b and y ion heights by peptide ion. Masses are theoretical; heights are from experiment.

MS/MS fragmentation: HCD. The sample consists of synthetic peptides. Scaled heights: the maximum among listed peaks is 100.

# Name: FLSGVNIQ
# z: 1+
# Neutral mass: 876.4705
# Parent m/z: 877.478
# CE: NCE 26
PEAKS
(147.076 42) [y_1] (260.160 24) [y_2] (261.160 14) [b_2] (348.192 10) [b_3] (374.203 36) [y_3] (405.213 16) [b_4]
(473.272 10) [y_4] (504.282 38) [b_5] (530.293 7) [y_5] (617.325 23) [y_6] (618.325 74) [b_6] (731.409 100) [b_7]

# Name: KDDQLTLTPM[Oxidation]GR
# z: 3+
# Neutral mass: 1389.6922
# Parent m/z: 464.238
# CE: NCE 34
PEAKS
(175.119 26) [y_1] (232.140 8) [y_2] (238.618 46) [y_4^2+] (244.129 5) [b_2] (289.142 9) [y_5^2+] (351.177 9) [b_6^2+]
(379.176 9) [y_3] (458.243 11) [b_8^2+] (476.229 100) [y_4] (487.215 26) [b_4] (577.276 32) [y_5] (600.299 21) [b_5]
(690.360 16) [y_6] (701.346 26) [b_6] (791.408 4) [y_7] (814.430 14) [b_7]

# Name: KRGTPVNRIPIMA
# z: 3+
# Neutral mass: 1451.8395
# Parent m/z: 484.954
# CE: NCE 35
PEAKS
(221.095 21) [y_2] (270.666 1) [b_5^2+] (285.203 2) [b_2] (320.200 2) [b_6^2+] (342.225 2) [b_3] (431.232 1) [y_4]
(455.272 26) [b_8^2+] (511.815 37) [b_9^2+] (560.341 13) [b_10^2+] (616.883 100) [b_11^2+] (682.403 16) [b_12^2+] (814.460 3) [y_7]